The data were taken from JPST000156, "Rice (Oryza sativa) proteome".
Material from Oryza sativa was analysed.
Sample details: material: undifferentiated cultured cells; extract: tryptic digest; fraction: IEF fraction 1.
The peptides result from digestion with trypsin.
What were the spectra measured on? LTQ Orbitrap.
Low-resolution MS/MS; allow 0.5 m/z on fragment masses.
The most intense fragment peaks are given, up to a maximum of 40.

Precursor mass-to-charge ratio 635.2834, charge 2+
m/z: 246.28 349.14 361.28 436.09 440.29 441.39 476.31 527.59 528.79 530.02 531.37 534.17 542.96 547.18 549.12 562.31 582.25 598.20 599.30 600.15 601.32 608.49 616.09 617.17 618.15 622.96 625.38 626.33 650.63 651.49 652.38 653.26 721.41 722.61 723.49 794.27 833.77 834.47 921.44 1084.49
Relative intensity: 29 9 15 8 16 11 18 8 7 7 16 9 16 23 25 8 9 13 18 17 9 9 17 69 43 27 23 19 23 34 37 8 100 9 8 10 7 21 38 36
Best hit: GQYSLSSADDAR
Confidence in the match: confident, 99%
PTMs: none
Elemental formula: C51H80N16O22
Monoisotopic mass: 1268.5633 Da
Error: -8.7 ppm
Residues whose order the peaks leave open: G1-Q2, A11-R12
Matched peaks:
m/z 246.28: y2
m/z 361.28: y3
m/z 476.31: y4
m/z 547.18: y5
m/z 721.41: y7
m/z 834.47: y8
m/z 921.44: y9
m/z 1084.49: y10
m/z 542.96: y10²⁺
m/z 349.14: b3
m/z 436.09: b4
m/z 549.12: b5
m/z 794.27: b8
m/z 531.37: b5-H2O
m/z 722.61: y7+i